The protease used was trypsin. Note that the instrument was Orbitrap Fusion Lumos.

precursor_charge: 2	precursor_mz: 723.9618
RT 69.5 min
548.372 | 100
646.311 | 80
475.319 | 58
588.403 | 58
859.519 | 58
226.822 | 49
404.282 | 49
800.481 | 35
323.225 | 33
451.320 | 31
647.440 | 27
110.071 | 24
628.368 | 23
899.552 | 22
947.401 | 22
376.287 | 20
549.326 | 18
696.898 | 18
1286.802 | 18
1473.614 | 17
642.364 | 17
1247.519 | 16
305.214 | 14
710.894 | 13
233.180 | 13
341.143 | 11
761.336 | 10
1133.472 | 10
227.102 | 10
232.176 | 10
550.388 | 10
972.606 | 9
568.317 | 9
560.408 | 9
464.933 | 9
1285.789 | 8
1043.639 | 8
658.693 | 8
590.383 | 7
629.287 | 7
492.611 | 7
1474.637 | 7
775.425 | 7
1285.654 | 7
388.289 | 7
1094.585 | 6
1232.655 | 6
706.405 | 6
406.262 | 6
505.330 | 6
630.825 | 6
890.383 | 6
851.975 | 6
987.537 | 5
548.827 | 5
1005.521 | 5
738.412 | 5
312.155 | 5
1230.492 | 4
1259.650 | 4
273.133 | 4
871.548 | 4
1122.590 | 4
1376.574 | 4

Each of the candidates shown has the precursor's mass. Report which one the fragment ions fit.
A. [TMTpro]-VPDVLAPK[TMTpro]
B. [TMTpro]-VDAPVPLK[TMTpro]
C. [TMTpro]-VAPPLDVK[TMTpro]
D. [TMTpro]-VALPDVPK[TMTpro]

Option D. b and y ion matches: 5 for A, 3 for B, 6 for C and 11 for D.

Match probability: 99%
Explained peaks: intact tag (305.214); int(PDV) (312.155); a1+ (376.287); b1+ (404.282); y1+ (451.320); b2+ (475.319); y2+ (548.372); a3+ (560.408); b3+ (588.403); y3+ (647.440); b5+ (800.481); y5+ (859.519); b6+ (899.552); y6+ (972.606); y7+ (1043.639)